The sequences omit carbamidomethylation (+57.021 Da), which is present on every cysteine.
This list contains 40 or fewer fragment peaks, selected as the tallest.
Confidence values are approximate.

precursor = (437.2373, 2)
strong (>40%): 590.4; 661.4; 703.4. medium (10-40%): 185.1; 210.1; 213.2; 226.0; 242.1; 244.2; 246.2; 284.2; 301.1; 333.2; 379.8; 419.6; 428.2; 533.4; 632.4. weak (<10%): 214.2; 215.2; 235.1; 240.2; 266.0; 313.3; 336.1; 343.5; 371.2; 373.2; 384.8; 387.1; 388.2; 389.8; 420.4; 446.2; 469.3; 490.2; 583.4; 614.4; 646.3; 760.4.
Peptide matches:
- DPAGSISVK (almost certain, 99%)
Mods: none; Calculated mass: 872.4603 Da; Error: -0.3 ppm; Intensity explained: 45%; Bond coverage: 7 of 8; Precursor neutral mass: 872.460 Da; Residues the ladder does not order: V8-K9
Explained peaks:
185.1 a2
213.2 b2
246.2 y2
284.2 b3
333.2 y3
379.8 y8^2+
428.2 b5
446.2 y4
533.4 y5
590.4 y6
661.4 y7

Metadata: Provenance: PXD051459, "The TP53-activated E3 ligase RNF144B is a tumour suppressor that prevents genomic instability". Source organism: Mus musculus. Experimental condition: material: oncogene-expressing (E1A, HRas G12V) mouse embryonic fibroblasts; genotype: control shRNA (Renilla); medium: DMEM with 10% FBS. Enzymatic digestion was performed using trypsin. Fragmentation was carried out by HCD, with Orbitrap Eclipse as the instrument. Low-resolution MS/MS; allow 0.5 m/z on fragment masses.